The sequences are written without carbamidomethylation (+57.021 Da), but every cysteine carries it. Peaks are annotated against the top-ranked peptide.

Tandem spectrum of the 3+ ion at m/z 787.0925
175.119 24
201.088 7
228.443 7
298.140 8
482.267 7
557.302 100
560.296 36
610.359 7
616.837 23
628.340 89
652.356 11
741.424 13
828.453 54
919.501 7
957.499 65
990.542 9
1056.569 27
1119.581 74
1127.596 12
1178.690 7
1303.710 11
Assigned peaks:
* 175.119 = y1 +R
* 557.302 = y5
* 628.340 = y6 +A
* 741.424 = y7 +L
* 828.453 = y8 +S
* 957.499 = y9 +E
* 1056.569 = y10 +V
* 1127.596 = y11 +A
* 919.501 = b9
* 990.542 = b10 +A
* 1119.581 = b11 +E
* 560.296 = b11(2+)
* 616.837 = b12(2+) +L
* 1303.710 = b13 +A
* 652.356 = b13(2+)
* 201.088 = int. AE
Leading candidate: GFGTFKPALAELAVESLAPVGER, almost certain
Mass error: -1.1 ppm; Bond coverage: 11 of 22; Protein: Tryptophan--tRNA ligase (trpS, Q9AC05); Location: 280-302; Neutral mass: 2358.256 Da

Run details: The material is from Caulobacter vibrioides. The protein sample was treated with trypsin for digestion. Peptides were fragmented with HCD and the spectra were recorded on Q Exactive Plus.